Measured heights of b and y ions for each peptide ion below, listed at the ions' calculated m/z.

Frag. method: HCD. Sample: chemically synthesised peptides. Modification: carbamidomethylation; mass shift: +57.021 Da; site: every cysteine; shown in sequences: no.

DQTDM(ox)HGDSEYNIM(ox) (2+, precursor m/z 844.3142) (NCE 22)
| 166.053 | 96.00 | = y1
| 244.093 | 11.00 | = b2
| 279.137 | 89.01 | = y2
| 345.140 | 5.00 | = b3
| 393.180 | 38.99 | = y3
| 460.167 | 4.00 | = b4
| 556.244 | 21.00 | = y4
| 566.696 | 4.00 | = b10(2+)
| 648.228 | 11.00 | = b11(2+)
| 705.249 | 91.99 | = b12(2+)
| 722.771 | 6.00 | = y12(2+)
| 744.262 | 9.00 | = b6
| 761.791 | 100.00 | = b13(2+)
| 916.310 | 11.00 | = b8
| 1003.342 | 6.00 | = b9
| 1132.385 | 31.01 | = b10
| 1295.448 | 37.01 | = b11
| 1343.488 | 3.00 | = y11
| 1409.491 | 58.98 | = b12
| 1444.536 | 5.00 | = y12
| 1522.575 | 37.99 | = b13

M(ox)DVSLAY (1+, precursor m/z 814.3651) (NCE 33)
| 182.081 | 7.00 | = y1
| 253.118 | 11.00 | = y2
| 263.070 | 81.98 | = b2
| 362.138 | 100.00 | = b3
| 449.170 | 62.01 | = b4
| 562.254 | 12.00 | = b5
| 633.291 | 7.00 | = b6

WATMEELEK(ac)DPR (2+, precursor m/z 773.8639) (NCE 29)
| 175.119 | 3.00 | = y1
| 258.124 | 15.00 | = b2
| 272.172 | 100.00 | = y2
| 359.171 | 16.00 | = b3
| 387.199 | 4.00 | = y3
| 557.304 | 9.00 | = y4
| 619.254 | 2.00 | = b5
| 686.347 | 15.00 | = y5
| 748.297 | 1.00 | = b6
| 799.431 | 14.00 | = y6
| 861.381 | 1.00 | = b7
| 928.473 | 21.00 | = y7
| 1057.516 | 21.00 | = y8
| 1188.557 | 13.00 | = y9
| 1275.556 | 1.00 | = b10
| 1289.604 | 20.00 | = y10
| 1360.641 | 6.00 | = y11